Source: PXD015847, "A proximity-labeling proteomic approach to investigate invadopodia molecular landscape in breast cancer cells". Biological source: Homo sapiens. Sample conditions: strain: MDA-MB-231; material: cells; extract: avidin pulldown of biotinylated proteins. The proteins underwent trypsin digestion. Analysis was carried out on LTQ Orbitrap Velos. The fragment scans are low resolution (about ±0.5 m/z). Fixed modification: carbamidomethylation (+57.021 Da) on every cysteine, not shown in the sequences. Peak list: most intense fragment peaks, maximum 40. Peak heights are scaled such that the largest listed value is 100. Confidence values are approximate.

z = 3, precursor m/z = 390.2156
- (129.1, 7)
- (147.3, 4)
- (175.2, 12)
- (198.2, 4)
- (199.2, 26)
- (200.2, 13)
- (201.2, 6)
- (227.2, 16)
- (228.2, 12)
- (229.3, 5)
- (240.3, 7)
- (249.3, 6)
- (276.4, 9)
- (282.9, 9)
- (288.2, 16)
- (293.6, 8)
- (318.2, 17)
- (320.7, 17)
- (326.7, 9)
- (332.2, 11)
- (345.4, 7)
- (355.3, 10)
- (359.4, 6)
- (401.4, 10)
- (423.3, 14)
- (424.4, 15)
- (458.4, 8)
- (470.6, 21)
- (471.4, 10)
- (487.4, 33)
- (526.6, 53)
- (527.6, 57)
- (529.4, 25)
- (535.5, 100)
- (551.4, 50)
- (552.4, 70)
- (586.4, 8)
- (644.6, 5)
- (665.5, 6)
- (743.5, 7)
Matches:
1. VEQGDAAPLLR (very high, 99%)
Modified residues: none
Molecular formula: C50H85N15O17
Precursor mass error: +0.2 ppm
Share of listed intensity explained: 32%
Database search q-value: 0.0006
Residues whose order the peaks leave open: E2-D5, A6-P8
What each peak is: {"175.2": "y1", "288.2": "y2", "320.7": "y6 2+", "401.4": "y3", "526.6": "y10-H2O 2+", "529.4": "b5", "535.5": "y10 2+"}